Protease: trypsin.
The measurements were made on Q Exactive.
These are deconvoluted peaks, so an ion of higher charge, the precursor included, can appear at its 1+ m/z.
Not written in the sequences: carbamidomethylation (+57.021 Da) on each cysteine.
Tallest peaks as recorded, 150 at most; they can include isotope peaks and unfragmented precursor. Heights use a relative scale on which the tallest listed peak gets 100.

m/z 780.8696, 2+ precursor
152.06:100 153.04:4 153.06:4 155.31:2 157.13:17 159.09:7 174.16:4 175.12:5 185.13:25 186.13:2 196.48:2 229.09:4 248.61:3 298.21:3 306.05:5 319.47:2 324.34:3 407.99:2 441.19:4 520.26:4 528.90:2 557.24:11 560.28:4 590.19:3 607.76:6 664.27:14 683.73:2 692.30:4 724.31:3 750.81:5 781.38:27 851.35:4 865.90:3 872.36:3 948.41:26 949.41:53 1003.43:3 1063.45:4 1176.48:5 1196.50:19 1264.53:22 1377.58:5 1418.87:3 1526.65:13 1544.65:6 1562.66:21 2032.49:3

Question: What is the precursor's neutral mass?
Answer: 1559.725 Da, from (m/z − 1.00728) × 2.

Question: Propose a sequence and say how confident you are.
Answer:
  AILSNNPSEDDMVR	0.99

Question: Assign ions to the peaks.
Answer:
m/z 157.13: a2
m/z 175.12: y1
m/z 185.13: b2
m/z 186.13: b2 13C
m/z 298.21: b3
m/z 520.26: y4
m/z 851.35: y7
m/z 948.41: y8
m/z 1176.48: y10